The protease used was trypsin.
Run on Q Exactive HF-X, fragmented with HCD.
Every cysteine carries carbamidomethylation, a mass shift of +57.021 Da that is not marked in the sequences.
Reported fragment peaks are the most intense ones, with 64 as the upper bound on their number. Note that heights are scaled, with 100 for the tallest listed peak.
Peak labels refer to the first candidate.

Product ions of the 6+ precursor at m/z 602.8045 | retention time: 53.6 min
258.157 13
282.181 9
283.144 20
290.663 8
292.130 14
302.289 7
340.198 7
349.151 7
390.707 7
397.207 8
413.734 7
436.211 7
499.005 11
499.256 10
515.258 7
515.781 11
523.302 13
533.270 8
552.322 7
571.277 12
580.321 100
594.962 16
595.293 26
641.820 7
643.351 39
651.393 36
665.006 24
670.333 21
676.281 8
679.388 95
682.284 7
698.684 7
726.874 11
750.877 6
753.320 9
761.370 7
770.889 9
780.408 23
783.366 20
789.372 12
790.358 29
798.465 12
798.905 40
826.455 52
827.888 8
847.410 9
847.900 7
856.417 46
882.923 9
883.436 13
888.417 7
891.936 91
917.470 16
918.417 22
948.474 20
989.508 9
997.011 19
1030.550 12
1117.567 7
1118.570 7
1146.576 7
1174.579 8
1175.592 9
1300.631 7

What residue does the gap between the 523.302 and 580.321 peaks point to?
The difference is 57.019, which corresponds to glycine (G), residue mass 57.021.

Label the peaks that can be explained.
643.351 y6
780.408 y7
390.707 y7^2
917.470 y8
1030.550 y9
515.781 y9^2
641.820 y11^2
670.333 y12^2
726.874 y13^2
798.905 y15^2
856.417 y16^2
571.277 y16^3
891.936 y17^2
594.962 y17^3
948.474 y18^2
997.011 y19^2
665.006 y19^3
698.684 y20^3
258.157 b2
523.302 b5
580.321 b6
290.663 b6^2
679.388 b7
340.198 b7^2
826.455 b8
413.734 b8^2
989.508 b9
1117.567 b10
1174.579 b11
847.410 y16-H2O^2
847.900 y16-NH3^2
882.923 y17-H2O^2
750.877 b14-H2O^2
552.322 a6
651.393 a7
798.465 a8
282.181 internal PIA
292.130 internal YQ
349.151 internal YQG
397.207 internal PIAN(deam)
595.293 y17^3 iso1
1118.570 b10 iso1
1175.592 b11 iso1

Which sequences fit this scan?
{"RTPPAGVFYQGWSATPIAN(deam)GSLGHDIHHPRGDAK": "98%"}